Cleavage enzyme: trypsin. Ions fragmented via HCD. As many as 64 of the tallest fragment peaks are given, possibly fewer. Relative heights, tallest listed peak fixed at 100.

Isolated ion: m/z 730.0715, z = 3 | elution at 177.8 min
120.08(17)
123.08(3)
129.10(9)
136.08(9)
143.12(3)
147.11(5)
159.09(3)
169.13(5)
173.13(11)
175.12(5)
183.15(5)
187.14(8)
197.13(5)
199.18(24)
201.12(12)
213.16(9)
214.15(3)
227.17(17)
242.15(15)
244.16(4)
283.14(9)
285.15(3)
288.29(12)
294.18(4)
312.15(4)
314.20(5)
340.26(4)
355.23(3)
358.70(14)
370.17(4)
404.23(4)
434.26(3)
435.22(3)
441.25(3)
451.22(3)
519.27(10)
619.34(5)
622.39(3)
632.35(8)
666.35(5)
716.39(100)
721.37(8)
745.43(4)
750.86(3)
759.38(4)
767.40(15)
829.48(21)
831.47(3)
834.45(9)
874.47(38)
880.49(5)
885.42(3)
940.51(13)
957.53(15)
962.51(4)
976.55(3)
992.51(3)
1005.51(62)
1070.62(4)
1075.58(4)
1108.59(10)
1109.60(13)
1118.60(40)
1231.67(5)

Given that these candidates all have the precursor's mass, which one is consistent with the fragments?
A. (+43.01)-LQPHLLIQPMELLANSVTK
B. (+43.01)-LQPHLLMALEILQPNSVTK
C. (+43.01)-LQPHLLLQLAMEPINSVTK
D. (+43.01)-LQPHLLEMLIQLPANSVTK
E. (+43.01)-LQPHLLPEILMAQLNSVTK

Option D.

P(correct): 0.99
Ion assignments:
129.10 a1
147.11 y1
173.13 internal VT-CO
199.18 internal LL-CO
201.12 internal VT
214.15 internal IQ-CO
227.17 internal LL
242.15 internal IQ
283.14 internal PAN
285.15 b2
355.23 internal LIQ
358.70 y7++
370.17 internal PANS
434.26 y4
519.27 b4
619.34 y6
632.35 b5
716.39 y7
721.37 internal PHLLEM
745.43 b6
829.48 y8
874.47 b7
940.51 y9-NH3
957.53 y9
962.51 b17-NH3++
1005.51 b8
1070.62 y10
1118.60 b9
1231.67 b10